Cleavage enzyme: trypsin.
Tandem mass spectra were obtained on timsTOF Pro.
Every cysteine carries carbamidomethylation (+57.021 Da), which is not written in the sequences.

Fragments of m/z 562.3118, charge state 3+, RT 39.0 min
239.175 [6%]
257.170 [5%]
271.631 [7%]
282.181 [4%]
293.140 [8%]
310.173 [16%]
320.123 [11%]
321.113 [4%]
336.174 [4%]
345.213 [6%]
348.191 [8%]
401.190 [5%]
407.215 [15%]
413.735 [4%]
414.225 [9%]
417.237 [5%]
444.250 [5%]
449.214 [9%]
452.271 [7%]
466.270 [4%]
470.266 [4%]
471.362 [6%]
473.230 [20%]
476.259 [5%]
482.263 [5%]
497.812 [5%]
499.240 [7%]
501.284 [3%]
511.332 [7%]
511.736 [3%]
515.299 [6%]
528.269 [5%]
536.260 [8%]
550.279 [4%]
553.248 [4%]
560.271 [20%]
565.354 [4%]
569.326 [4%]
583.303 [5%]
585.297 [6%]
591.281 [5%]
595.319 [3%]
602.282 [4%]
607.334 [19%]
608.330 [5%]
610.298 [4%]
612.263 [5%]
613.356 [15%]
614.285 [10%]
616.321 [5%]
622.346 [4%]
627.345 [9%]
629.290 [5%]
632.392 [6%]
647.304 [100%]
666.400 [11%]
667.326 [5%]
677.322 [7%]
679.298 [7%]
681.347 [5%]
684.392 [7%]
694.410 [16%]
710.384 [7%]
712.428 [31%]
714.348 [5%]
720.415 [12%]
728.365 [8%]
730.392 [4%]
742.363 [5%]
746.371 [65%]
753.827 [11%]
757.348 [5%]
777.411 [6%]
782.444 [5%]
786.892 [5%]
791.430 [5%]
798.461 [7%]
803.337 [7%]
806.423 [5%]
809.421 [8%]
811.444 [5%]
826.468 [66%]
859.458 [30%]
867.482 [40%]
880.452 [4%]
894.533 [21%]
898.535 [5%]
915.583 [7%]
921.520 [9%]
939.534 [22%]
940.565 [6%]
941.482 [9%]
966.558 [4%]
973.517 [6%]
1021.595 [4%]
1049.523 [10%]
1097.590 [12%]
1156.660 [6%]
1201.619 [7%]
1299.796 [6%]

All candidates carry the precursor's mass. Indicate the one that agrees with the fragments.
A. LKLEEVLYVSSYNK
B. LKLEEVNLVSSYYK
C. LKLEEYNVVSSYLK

Answer: B, LKLEEVNLVSSYYK.

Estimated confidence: near certain
Labelled peaks: y4-H2O++ at 271.631, y2+ at 310.173, b7++ at 413.735, y3+ at 473.230, y9-NH3++ at 528.269, y4+ at 560.271, b5+ at 613.356, y5-H2O+ at 629.290, y5+ at 647.304, b6-H2O+ at 694.410, b6+ at 712.428, y6-H2O+ at 728.365, y6+ at 746.371, y13-H2O++ at 777.411, b7+ at 826.468, y7+ at 859.458, b8+ at 939.534, y8+ at 973.517, b9-NH3+ at 1021.595, y10+ at 1201.619